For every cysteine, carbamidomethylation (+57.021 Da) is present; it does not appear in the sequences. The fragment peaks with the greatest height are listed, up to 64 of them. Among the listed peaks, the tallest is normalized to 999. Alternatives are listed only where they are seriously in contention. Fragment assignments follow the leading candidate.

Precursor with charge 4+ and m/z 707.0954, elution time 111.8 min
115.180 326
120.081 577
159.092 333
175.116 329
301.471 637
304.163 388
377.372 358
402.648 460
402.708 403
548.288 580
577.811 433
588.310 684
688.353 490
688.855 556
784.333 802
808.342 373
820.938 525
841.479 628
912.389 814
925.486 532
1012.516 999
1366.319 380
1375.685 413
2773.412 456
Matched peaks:
- 175.116: y1 +R
- 304.163: y2 +E
- 588.310: y5 +ANV
- 925.486: y8 +SHI
- 1012.516: y9 +S
- 1375.685: y12 +SYL
- 688.353: y12++
- 548.288: y15+++ +PGL
- 784.333: b6
- 912.389: b7 +Q
- 159.092: Imm-W
- 688.855: y12++ 13C
First choice: NWRDPDQVDGPGLSYLSSHIANVER
Estimated confidence: 90%
Modified residues: none
Chemical formula: C122H185N37O41
Calculated monoisotopic mass: 2824.3529 Da
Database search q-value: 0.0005

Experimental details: Taxon: Sus scrofa domesticus. Enzyme: trypsin. Spectra were acquired by HCD fragmentation; the instrument was Q Exactive HF.